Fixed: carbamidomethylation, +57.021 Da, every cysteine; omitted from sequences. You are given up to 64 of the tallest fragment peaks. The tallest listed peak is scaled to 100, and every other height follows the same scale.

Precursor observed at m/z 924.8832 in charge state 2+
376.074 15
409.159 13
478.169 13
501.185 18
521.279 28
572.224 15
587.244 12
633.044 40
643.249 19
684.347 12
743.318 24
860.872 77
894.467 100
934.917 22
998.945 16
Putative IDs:
#1 (-17.03)-QPS(+79.97)MSETMPLYTLCK: 30%
#2 (-17.03)-QPSMSET(+79.97)MPLYTLCK: 30%
#3 (-17.03)-QPSMS(+79.97)ETMPLYTLCK: 30%
Too few site-determining ions to place the modification firmly.
Protein: RNA polymerase II subunit A C-terminal domain phosphatase (CTDP1, Q9Y5B0) | Position in protein: 837-851 | Species: Homo sapiens | Measured neutral mass: 1847.752 Da
Interpreted peaks under the best match:
409.16 → b4-H3PO4
521.28 → y4
684.35 → y5
860.87 → y14-NH3++
894.47 → y7

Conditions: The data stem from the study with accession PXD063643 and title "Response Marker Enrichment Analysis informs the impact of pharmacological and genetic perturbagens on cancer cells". Biological source: Homo sapiens. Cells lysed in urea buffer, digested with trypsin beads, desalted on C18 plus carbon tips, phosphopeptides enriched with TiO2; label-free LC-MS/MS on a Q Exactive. Sample details: strain: HL-60; material: acute myeloid leukaemia cell line cells; health: acute myeloid leukaemia; treatment: cytarabine; dose: 2 µM; time: 2 h; extract: phosphopeptide enrichment (TiO2). The sample was digested using trypsin. Instrument: Q Exactive.